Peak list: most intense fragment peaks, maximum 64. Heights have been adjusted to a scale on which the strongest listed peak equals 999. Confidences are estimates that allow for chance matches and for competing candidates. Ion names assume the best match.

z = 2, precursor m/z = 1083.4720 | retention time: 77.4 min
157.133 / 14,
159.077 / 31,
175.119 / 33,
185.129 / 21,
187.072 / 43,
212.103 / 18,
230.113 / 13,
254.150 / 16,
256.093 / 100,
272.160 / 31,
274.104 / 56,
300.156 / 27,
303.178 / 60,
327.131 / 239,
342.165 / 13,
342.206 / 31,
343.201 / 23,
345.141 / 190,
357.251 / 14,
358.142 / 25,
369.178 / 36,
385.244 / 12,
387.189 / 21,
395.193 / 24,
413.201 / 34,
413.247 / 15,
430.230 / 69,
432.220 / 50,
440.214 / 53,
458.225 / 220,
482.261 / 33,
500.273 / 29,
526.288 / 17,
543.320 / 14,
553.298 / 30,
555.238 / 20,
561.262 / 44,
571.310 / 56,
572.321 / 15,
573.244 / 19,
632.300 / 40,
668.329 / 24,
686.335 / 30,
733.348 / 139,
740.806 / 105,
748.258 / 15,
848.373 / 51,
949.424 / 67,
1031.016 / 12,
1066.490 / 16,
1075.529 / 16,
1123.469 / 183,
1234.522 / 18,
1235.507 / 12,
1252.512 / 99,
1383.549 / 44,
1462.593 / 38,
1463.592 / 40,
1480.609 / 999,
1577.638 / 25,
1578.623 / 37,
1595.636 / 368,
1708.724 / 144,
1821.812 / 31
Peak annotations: 157.133 = internal AL-CO | 159.077 = a2 | 175.119 = y1 | 185.129 = internal AL | 187.072 = b2 | 212.103 = internal ASA-H2O | 230.113 = internal ASA | 254.150 = internal SAL-H2O | 256.093 = b3-H2O | 272.160 = internal SAL | 274.104 = b3 | 303.178 = y2 | 327.131 = b4-H2O | 343.201 = internal ASAL | 345.141 = b4 | 358.142 = internal PME | 385.244 = internal SALL | 430.230 = a5 | 432.220 = y3 | 440.214 = b5-H2O | 458.225 = b5 | 553.298 = b6-H2O | 561.262 = y4 | 571.310 = b6 | 632.300 = y5 | 668.329 = b7-H2O | 686.335 = b7 | 733.348 = y6 | 740.806 = y12++ | 848.373 = y7 | 949.424 = y8 | 1123.469 = y9 | 1252.512 = y10 | 1383.549 = y11 | 1462.593 = y12-H2O | 1463.592 = y12-NH3 | 1480.609 = y12 | 1595.636 = y13 | 1708.724 = y14 | 1821.812 = y15
Proposed peptide: DASALLDPMEC(+71.04)TDTAEEQR - 0.90
Modifications: propionamide on C11 | Calculated monoisotopic mass: 2164.9253 Da | Bonds covered: 17 of 18 | Protein's organism: Homo sapiens | Precursor neutral mass: 2164.929 Da | Residues the ladder does not order: D1-A2

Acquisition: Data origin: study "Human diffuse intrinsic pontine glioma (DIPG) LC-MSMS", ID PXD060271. Sample species: Homo sapiens. Sample details: material: cells; extract: anti-Flag immunoprecipitation. Protein cleavage by trypsin. MS/MS on Q Exactive HF, fragmentation by HCD.